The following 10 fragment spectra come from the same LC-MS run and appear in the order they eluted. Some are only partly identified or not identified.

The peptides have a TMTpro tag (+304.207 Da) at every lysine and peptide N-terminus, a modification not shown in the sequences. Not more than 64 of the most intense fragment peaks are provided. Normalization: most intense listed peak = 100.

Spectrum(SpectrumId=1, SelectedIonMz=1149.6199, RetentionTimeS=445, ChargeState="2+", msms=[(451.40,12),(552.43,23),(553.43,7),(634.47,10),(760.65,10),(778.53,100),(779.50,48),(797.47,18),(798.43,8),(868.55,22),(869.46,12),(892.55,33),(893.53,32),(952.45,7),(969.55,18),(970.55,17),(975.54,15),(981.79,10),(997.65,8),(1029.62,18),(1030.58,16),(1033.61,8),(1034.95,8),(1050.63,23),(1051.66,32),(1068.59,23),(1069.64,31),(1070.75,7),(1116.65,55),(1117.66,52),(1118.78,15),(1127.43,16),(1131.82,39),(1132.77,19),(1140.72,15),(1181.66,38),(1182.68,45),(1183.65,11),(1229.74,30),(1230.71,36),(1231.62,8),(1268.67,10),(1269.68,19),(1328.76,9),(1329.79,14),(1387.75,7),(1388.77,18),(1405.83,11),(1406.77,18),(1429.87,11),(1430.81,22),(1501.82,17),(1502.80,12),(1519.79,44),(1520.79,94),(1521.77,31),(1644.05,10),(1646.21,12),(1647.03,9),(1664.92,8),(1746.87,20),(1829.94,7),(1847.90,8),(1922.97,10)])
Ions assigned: 778.53 is y4; 1520.79 is b12; 1117.66 is y7; 779.50 is y4 isotope; 1181.66 is b9; 1230.71 is y8; 893.53 is y5; 1521.77 is b12 isotope; 1068.59 is b8; 552.43 is y2; 1050.63 is b8-H2O; 1430.81 is y10; 868.55 is b6; 1746.87 is b14; 797.47 is b5; 969.55 is b7; 1388.77 is b11-NH3; 1501.82 is y11; 1030.58 is y6; 1118.78 is y7 isotope; 1140.72 is precursor-H2O++; 1329.79 is y9; 451.40 is y1; 869.46 is b6 isotope; 1405.83 is b11; 1268.67 is b10; 1922.97 is y15; 634.47 is b4; 798.43 is b5 isotope; 1847.90 is b15; 1664.92 is y12; 1231.62 is y8 isotope; 952.45 is b7-NH3; 1387.75 is b11-H2O; 1829.94 is b15-H2O; 553.43 is y2 isotope
Proposed sequence: ASGNYATVISHN[Deamidated]PETK
Confidence: fairly high, 95%
Close rivals: none close
Share of listed intensity explained: 60%
Source protein: Large ribosomal subunit protein uL2 (RPL8, P62917)
Precursor neutral mass: 2297.225 Da
Stretches of unproven order: S2-N4, P13-E14

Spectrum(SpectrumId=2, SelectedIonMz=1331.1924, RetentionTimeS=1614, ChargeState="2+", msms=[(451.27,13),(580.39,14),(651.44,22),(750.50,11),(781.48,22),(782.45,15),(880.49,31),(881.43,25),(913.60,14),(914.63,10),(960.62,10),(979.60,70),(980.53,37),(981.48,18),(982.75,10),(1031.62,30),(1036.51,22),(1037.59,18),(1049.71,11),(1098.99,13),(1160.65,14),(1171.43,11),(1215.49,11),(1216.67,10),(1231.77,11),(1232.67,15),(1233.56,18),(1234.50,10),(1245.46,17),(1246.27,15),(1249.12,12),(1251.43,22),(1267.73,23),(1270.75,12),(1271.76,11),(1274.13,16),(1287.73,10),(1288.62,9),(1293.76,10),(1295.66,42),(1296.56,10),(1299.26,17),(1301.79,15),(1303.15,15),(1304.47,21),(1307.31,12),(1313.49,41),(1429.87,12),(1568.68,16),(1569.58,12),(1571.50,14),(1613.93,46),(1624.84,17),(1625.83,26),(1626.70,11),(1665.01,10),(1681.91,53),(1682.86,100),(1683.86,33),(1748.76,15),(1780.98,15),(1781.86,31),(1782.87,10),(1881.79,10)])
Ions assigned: 1682.86 is y12; 979.60 is b7; 980.53 is b7 isotope; 1683.86 is y12 isotope; 880.49 is b6; 1781.86 is y13; 1625.83 is y11; 1036.51 is b8; 781.48 is b5; 651.44 is y3; 1037.59 is b8 isotope; 1232.67 is b10; 1748.76 is b14; 580.39 is y2; 913.60 is y5; 451.27 is a2 or y1; 1429.87 is y9; 750.50 is y4; 1626.70 is y11 isotope; 914.63 is y5 isotope; 1782.87 is y13 isotope
Proposed sequence: SSSSQVVGPVQ[Deamidated]EEEYVAEK
Confidence: low, 55%
Close rivals: SSSSQ[Deamidated]VVGPVQEEEYVAEK (very low, 20%)
The fragments leave the site open.
Precursor neutral mass: 2660.370 Da

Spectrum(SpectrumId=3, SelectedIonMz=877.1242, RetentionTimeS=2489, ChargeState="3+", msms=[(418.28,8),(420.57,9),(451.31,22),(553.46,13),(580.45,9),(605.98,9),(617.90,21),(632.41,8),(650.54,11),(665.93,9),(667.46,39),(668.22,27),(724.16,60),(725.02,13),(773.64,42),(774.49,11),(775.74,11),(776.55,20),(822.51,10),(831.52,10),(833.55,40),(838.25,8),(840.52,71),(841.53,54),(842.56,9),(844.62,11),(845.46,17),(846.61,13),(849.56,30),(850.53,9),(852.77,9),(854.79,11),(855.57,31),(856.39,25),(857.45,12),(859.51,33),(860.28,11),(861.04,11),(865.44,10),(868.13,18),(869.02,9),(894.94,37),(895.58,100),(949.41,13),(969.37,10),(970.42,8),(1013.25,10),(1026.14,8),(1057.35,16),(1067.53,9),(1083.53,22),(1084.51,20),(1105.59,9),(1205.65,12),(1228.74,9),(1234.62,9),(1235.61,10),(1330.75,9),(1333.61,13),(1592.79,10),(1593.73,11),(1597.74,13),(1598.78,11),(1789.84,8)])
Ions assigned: 895.58 is b15++; 840.52 is y4; 724.16 is b12++; 773.64 is b13++; 667.46 is b11++; 451.31 is y1; 617.90 is b10++; 553.46 is b9++; 1333.61 is b11; 949.41 is b7; 969.37 is y5; 1105.59 is b9; 1067.53 is y6-NH3; 1234.62 is b10; 580.45 is y2; 1789.84 is b15; 970.42 is y5 isotope
Proposed sequence: NETGGGEGVEVLVN[Deamidated]EPYEK
Confidence: low, 60%
Close rivals: NETGGGEGVEVLVNEPYEK selected as M+1 (very low, 30%)
Source protein: Phosphatidylinositol transfer protein alpha isoform (PITPNA, Q00169)
Precursor neutral mass: 2628.351 Da

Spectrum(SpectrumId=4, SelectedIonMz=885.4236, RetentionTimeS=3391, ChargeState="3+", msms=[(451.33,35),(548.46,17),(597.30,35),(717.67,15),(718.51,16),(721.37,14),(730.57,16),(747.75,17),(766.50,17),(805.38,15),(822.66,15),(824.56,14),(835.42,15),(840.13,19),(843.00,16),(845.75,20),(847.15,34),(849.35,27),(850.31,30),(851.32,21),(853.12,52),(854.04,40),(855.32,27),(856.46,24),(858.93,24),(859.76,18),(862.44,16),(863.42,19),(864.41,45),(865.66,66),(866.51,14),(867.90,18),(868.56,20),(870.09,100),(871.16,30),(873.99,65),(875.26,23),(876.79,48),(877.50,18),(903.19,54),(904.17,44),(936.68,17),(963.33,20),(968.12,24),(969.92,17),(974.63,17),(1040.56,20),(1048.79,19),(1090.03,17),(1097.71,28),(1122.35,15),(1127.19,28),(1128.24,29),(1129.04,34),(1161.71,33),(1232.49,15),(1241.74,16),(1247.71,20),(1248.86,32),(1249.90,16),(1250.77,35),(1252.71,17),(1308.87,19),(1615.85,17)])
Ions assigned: 903.19 is b12++; 847.15 is b11++; 1161.71 is b16++; 849.35 is y7; 968.12 is b13++; 718.51 is b9++; 805.38 is b4-H2O
Proposed sequence: M[Oxidation]QQN[Deamidated]IQELEEQLEEEESAR
Confidence: very low, 15%
Close rivals: M[Oxidation]Q[Deamidated]QNIQELEEQLEEEESAR (very low, 10%); M[Oxidation]QQ[Deamidated]NIQELEEQLEEEESAR (very low, 10%)
The fragments leave the site open.
Precursor neutral mass: 2653.249 Da

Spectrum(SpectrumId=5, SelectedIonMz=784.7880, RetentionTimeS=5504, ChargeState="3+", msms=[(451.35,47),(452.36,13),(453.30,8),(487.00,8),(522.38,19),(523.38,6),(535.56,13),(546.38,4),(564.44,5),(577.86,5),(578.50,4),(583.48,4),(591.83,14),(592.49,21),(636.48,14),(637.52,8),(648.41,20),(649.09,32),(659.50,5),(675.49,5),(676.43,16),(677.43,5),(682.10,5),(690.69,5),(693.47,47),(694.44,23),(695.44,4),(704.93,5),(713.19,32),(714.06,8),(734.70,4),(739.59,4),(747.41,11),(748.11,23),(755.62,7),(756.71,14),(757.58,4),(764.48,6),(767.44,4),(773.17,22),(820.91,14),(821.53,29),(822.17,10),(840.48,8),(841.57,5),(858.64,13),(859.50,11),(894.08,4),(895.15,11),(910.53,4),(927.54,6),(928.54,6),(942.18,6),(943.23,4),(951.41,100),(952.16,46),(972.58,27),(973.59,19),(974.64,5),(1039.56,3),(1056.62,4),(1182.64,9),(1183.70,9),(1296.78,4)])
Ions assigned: 951.41 is b15++; 693.47 is y4; 451.35 is y1; 713.19 is b10++; 972.58 is b6; 694.44 is y4 isotope; 648.41 is b9++; 973.59 is b6 isotope; 522.38 is y2; 676.43 is y4-NH3; 591.83 is b8++; 636.48 is y3; 756.71 is b11++; 820.91 is b12-H2O++; 535.56 is b7++; 858.64 is b5 or b13++; 452.36 is y1 isotope; 747.41 is y11++; 1182.64 is b8; 637.52 is y3 isotope; 840.48 is y5; 523.38 is y2 isotope; 927.54 is y6; 677.43 is y4-NH3 isotope; 675.49 is y4-H2O; 659.50 is b3; 1056.62 is y7; 546.38 is b2; 910.53 is y6-NH3; 1039.56 is y7-NH3
Proposed sequence: QLLQANPILESFGNAK selected as M+1
Confidence: low, 50%
Close rivals: QLLQ[Deamidated]ANPILESFGNAK (very low, 25%); QLLQAN[Deamidated]PILESFGNAK (very low, 10%)
Source protein: Myosin-10 (MYH10, P35580)
Precursor neutral mass: 2351.342 Da (M+1 peak)

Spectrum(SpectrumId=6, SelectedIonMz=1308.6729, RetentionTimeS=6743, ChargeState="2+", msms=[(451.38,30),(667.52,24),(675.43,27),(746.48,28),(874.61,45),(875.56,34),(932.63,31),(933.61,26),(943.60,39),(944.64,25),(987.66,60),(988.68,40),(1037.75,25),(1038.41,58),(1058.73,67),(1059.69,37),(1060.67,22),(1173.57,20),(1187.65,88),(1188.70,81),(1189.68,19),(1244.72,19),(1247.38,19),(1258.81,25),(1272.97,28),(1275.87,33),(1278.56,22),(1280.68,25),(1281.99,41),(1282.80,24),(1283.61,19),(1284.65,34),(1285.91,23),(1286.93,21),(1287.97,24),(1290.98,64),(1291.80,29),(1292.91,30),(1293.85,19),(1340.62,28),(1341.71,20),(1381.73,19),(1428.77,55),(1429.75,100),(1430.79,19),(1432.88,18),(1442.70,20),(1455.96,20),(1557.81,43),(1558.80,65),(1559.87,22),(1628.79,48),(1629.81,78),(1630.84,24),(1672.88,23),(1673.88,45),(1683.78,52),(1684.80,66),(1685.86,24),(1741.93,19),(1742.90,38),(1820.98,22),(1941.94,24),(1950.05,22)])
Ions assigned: 1429.75 is b10; 1187.65 is y7; 1058.73 is y6; 1558.80 is b11; 1428.77 is y9; 1628.79 is y11; 1673.88 is b12; 1557.81 is y10; 943.60 is y5; 451.38 is y1; 746.48 is b4; 675.43 is b3; 944.64 is y5 isotope; 667.52 is y3; 1941.94 is y14; 1559.87 is b11 isotope; 1820.98 is b13; 1950.05 is b14; 1430.79 is b10 isotope; 1741.93 is y12
Proposed sequence: ELQAQ[Deamidated]IAELQEDFESEK
Confidence: fairly high, 90%
Close rivals: none close
Share of listed intensity explained: 36%
Source protein: Myosin-10 (MYH10, P35580)
Precursor neutral mass: 2615.331 Da
Stretches of unproven order: E1-Q3, L9-Q10, S15-E16

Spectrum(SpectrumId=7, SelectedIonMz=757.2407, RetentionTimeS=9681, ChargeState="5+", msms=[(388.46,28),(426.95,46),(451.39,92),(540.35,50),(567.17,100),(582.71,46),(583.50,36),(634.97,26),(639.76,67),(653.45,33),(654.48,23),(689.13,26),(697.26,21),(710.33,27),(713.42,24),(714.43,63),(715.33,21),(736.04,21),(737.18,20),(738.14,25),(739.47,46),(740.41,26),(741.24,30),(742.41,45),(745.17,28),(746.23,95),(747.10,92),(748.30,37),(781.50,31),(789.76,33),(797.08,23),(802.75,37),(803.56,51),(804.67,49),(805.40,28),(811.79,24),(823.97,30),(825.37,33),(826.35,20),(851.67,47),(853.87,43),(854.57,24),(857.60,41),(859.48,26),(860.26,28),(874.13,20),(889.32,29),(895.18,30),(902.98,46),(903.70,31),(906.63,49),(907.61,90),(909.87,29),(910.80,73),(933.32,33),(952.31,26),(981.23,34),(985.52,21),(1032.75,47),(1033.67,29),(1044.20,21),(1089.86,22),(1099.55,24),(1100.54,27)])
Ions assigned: 540.35 is y4; 1032.75 is y15++; 653.45 is y5; 781.50 is y6; 895.18 is b16+++; 859.48 is b10++; 689.13 is b7++ or y15+++; 1099.55 is y9; 985.52 is y8
Proposed sequence: SPKGWLVDLLNKFGTLNGFQILHDR selected as M+1
Confidence: medium, 65%
Close rivals: SPKGWLVDLLNKFGTLN[Deamidated]GFQILHDR (very low, 20%)
Precursor neutral mass: 3781.167 Da (M+1 peak)

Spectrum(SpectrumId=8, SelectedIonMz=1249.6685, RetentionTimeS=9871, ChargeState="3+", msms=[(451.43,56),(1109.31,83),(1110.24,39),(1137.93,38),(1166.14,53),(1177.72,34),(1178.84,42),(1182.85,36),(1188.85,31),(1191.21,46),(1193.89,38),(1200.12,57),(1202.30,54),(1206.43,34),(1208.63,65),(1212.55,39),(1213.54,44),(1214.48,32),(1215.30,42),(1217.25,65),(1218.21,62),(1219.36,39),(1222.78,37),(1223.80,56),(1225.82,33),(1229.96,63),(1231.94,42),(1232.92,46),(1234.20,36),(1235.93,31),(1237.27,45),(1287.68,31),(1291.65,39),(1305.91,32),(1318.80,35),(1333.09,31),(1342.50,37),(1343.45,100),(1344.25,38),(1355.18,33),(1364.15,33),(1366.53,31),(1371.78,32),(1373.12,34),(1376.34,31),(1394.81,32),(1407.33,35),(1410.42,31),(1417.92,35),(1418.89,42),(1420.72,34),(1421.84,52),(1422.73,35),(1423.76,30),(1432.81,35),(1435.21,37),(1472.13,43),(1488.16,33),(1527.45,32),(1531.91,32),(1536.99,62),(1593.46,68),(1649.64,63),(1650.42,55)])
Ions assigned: 451.43 is y1; 1213.54 is y17++; 1418.89 is y9; 1342.50 is y19++ or b20++; 1420.72 is b10; 1177.72 is y7; 1531.91 is y10; 1305.91 is y8
Proposed sequence: TLM[Oxidation]VDPSQEVQENYNFLLQLQ[Deamidated]EELLK
Confidence: low, 45%
Close rivals: TLM[Oxidation]VDPSQEVQENYNFLLQLQEELLK selected as M+1 (very low, 20%)
The 1 Da shift has two readings: isotope or deamidation.
Precursor neutral mass: 3745.984 Da

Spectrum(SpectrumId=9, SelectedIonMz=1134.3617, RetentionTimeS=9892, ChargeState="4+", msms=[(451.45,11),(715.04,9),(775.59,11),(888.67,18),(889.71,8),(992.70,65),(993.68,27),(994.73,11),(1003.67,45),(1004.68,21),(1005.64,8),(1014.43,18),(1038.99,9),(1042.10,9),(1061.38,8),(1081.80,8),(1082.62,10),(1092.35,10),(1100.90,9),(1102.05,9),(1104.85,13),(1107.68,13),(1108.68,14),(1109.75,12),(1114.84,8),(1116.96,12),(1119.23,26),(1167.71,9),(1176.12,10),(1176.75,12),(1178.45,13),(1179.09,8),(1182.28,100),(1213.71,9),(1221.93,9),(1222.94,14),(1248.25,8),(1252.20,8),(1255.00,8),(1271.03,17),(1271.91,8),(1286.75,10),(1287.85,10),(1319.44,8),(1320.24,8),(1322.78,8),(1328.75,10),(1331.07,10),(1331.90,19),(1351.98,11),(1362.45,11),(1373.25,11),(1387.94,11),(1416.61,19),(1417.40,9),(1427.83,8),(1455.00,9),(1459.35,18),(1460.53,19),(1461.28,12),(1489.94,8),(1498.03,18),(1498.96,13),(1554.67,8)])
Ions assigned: 992.70 is y6; 1003.67 is b7; 993.68 is y6 isotope; 1004.68 is b7 isotope; 1416.61 is y23++; 1498.03 is y24++; 888.67 is b6; 451.45 is y1; 1387.94 is y22++; 775.59 is b5; 1328.75 is b10; 1213.71 is b9; 1100.90 is b8; 1427.83 is b11; 1554.67 is y25++; 889.71 is b6 isotope
Proposed sequence: SLGNVIDPLDVIYGISLQGLHNQLLNSNLDPSEVEK + a sodium ion in place of a proton (+21.982 Da) (site open)
Confidence: low, 40%
Close rivals: none close
Precursor neutral mass: 4533.418 Da

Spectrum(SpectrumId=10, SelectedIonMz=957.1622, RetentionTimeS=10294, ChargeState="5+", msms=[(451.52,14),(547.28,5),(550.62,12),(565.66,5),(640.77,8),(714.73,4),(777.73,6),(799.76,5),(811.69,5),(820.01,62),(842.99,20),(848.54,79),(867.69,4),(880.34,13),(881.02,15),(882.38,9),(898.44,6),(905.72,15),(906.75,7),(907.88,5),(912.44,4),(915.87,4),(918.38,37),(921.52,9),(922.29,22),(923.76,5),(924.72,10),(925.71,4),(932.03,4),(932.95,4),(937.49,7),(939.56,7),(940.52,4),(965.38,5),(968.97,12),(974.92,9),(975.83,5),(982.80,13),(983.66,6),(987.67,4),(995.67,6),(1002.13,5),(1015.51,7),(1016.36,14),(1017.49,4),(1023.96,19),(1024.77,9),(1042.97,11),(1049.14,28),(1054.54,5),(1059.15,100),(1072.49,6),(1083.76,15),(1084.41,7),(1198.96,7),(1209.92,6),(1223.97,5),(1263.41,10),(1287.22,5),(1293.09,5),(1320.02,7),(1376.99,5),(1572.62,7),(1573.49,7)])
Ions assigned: 848.54 is y10++; 820.01 is y9++; 905.72 is b6; 451.52 is y1; 982.80 is b15++; 550.62 is y2; 1263.41 is b17++; 924.72 is y5; 1320.02 is b18++; 1198.96 is b16++; 1572.62 is b23++; 777.73 is y4; 1072.49 is y14++; 995.67 is y6; 965.38 is y12++; 565.66 is b2; 925.71 is y5 isotope; 714.73 is y7++
Proposed sequence: LFIGGLPNYLNDDQVKELLTSFGPLKAFNLVK selected as M+1
Confidence: medium, 75%
Close rivals: LFIGGLPN[Deamidated]YLNDDQVKELLTSFGPLKAFNLVK (very low, 10%); LFIGGLPNYLN[Deamidated]DDQVKELLTSFGPLKAFNLVK (very low, 5%)
The 1 Da shift has two readings: isotope or deamidation.
Source protein: Splicing factor U2AF 65 kDa subunit (U2AF2, P26368)
Precursor neutral mass: 4780.775 Da (M+1 peak)

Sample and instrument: Species sampled: Homo sapiens. Sample conditions: strain: HEK293T; material: cultured cells; extract: AHA-labelled newly synthesized proteins, streptavidin enrichment. The protease used was trypsin. Fragmentation by CID; spectra measured on Orbitrap Fusion Lumos. Fragment masses are of low resolution, good to about 0.5 m/z.